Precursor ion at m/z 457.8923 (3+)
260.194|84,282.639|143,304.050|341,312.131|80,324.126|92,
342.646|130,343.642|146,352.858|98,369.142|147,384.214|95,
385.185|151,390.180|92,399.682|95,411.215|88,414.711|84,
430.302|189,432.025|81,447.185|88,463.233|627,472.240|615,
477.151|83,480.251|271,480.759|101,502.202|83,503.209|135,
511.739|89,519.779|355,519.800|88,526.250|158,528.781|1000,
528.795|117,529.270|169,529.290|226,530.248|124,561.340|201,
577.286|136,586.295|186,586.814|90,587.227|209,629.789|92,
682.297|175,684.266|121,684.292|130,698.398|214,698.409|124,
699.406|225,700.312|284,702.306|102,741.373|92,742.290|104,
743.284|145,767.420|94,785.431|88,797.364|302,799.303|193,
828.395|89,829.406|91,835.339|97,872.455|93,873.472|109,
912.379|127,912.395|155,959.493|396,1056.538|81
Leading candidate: AEDPSSSHMGIKI, 0.99
Modified residues: none
Theoretical neutral mass: 1370.6500 Da
Explained intensity: 34%
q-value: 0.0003
Protein match: Seminal vesicle secretory protein 5 (Svs5, P30933)
Protein's organism: Mus musculus
Neutral mass: 1370.655 Da
Stretches of unproven order: A1-E2, G10-I11, K12-I13
Peak labels: 260.194 y2, 312.131 int SSH, 384.214 y7-H2O²⁺, 430.302 y4, 480.251 y9²⁺, 519.779 y10-H2O²⁺, 528.781 y10²⁺, 561.340 y5, 577.286 y11-H2O²⁺, 586.295 y11²⁺, 587.227 b6, 698.398 y6, 767.420 y7-H2O, 785.431 y7, 872.455 y8, 959.493 y9, 1056.538 y10

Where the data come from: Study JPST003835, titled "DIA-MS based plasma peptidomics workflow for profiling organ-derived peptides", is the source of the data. The sample was sourced from Mus musculus. Experimental condition: material: muscle; extract: endogenous peptide extract. There was no protease digestion in this experiment. These spectra were measured on timsTOF HT.